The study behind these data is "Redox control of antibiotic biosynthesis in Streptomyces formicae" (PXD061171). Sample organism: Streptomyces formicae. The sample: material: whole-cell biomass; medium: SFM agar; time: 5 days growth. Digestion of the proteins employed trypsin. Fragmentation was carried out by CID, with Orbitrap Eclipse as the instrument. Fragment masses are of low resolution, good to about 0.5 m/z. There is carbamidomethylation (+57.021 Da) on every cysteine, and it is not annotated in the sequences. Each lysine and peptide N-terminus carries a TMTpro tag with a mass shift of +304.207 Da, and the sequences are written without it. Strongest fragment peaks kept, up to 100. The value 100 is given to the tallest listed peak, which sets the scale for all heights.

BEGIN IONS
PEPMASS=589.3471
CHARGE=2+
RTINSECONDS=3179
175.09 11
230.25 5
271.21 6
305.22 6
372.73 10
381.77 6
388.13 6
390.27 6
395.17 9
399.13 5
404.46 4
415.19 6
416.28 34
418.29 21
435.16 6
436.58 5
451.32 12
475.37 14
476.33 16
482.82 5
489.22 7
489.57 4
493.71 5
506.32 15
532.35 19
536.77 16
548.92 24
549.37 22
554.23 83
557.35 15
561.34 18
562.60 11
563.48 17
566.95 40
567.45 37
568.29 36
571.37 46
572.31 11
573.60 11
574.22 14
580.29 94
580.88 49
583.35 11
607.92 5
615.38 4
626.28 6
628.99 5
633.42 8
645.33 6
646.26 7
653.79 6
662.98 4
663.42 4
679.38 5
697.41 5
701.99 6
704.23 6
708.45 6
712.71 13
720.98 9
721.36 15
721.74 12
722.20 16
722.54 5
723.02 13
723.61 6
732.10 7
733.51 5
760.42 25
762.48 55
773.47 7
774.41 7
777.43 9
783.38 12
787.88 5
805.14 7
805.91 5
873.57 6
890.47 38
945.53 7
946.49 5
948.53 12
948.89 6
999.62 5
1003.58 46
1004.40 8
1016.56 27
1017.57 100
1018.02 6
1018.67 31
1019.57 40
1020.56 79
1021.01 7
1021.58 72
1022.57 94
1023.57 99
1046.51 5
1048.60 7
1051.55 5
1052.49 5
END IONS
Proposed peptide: LNTEQLR (confidence 0.98)
Modifications: only the fixed ones | Chemical formula: C44[13C]7H89N13[15N]2O16 | Bonds covered: 6 of 6 | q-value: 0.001 | Taxon: Streptomyces formicae | Neutral mass: 1176.680 Da | Residues the ladder does not order: none
Interpreted peaks:
175.09 y(1)+
416.28 y(3)+
646.26 y(5)+
760.42 y(6)+
418.29 b(1)+
532.35 b(2)+
633.42 b(3)+
762.48 b(4)+
890.47 b(5)+
1003.58 b(6)+
271.21 y(2)-NH3+
615.38 b(3)-H2O+
390.27 a(1)+
580.29 prec-H2O++
1004.40 b(6)+ isotope